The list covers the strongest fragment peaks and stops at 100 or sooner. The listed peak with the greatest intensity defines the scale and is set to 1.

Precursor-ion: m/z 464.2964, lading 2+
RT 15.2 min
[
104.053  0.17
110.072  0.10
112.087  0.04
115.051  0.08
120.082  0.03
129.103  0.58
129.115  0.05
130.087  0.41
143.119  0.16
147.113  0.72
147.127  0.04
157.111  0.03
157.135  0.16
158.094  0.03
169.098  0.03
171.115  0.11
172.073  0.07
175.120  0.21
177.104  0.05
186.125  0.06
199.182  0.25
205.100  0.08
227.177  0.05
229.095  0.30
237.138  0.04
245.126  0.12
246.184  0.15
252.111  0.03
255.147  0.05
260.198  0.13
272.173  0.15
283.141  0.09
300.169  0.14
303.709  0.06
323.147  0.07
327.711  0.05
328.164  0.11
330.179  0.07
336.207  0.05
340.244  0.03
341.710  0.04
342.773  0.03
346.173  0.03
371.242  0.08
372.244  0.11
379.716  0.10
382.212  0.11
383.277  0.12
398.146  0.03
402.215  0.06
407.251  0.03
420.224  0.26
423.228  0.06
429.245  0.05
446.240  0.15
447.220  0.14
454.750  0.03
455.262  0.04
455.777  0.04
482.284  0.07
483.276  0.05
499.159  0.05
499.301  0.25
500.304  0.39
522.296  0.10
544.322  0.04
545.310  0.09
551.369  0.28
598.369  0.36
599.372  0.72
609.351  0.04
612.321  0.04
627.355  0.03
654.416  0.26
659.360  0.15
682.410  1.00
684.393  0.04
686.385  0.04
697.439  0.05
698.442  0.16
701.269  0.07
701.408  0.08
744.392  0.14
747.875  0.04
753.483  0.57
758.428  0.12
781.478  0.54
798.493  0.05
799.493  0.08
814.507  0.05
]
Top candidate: LLRPAMVK
Reliability: firm, 98%
Modified residues: none
Cleavages seen: 6 of 7
Observed mass: 926.578 Da
Stretches of unproven order: P4-A5
Interpreted peaks: y1 = 147.113 | y2 = 246.184 | y5 = 545.310 | y6 = 701.408 | y7 = 814.507 | b2 = 227.177 | b3 = 383.277 | b5 = 551.369 | b6 = 682.410 | b6^2 = 341.710 | b7 = 781.478 | y1-18 = 129.103 | y1-17 = 130.087 | y6-17 = 684.393 | a2 = 199.182 | a6 = 654.416 | a7 = 753.483 | p-17^2 = 455.777 | immonium M = 104.053 | immonium R-17 = 112.087 | immonium R = 129.115
Likely co-fragmented peptide: GGNVVQVPR (2+), giving b2 = 115.051 | y1 = 175.120 | b3 = 229.095 | y2 = 272.173 | b4 = 328.164 | y3 = 371.242 | y4 = 499.301 | y5 = 598.369 | y6 = 697.439

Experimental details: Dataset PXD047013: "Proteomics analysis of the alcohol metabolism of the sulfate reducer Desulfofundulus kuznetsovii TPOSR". Sample from Desulfofundulus sp. TPOSR. The sample: strain: TPOSR (DSM 110707); genome: GCF_011393055.1; material: cells; treatment: lactate (20 mM) as electron donor; time: mid-exponential phase. The protein sample was treated with trypsin for digestion. MS2 spectra: HCD, acquired on Orbitrap Exploris 480.